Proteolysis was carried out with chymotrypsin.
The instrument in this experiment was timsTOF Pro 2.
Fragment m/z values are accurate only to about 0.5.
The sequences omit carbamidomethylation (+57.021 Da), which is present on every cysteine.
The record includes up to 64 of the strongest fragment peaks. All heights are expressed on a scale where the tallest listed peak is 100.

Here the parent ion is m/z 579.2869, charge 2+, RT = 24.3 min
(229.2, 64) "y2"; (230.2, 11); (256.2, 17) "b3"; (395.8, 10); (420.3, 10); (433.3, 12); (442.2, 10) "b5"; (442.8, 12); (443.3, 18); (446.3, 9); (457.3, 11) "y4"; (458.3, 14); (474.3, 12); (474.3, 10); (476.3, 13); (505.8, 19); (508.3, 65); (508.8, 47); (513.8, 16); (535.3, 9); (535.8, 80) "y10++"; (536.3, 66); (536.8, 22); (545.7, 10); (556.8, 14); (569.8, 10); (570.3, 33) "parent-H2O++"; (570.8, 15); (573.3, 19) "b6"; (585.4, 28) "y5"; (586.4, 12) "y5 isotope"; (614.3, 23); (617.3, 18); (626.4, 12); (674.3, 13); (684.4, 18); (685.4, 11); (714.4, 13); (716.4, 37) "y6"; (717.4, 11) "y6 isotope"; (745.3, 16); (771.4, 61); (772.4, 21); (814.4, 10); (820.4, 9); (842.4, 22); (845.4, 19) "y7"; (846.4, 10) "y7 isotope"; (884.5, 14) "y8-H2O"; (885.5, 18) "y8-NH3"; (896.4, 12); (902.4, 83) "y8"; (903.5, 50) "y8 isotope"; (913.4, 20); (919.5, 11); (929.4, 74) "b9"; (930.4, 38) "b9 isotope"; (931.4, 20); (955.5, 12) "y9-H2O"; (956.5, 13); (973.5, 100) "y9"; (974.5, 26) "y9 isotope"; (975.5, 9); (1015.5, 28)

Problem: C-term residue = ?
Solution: Leucine or isoleucine [L/I].

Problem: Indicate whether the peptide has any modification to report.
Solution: The answer is no.

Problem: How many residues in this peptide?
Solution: 11 residues in total.

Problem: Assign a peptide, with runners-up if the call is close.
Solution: SPAGEMKPMPL
Conf.: secure

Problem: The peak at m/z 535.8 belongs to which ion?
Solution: The ion observed at m/z 535.8 is y10++. It represents the last 10 residues (PAGEMKPMPL), charge 2+.

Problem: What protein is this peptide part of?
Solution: Bcl-2-like protein 13 (BCL2L13, Q9BXK5), residues 444 to 454.

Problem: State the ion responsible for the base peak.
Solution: m/z 973.5 = y9; the last 9 residues (AGEMKPMPL), charge 1+.

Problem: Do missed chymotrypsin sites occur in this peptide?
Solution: Zero.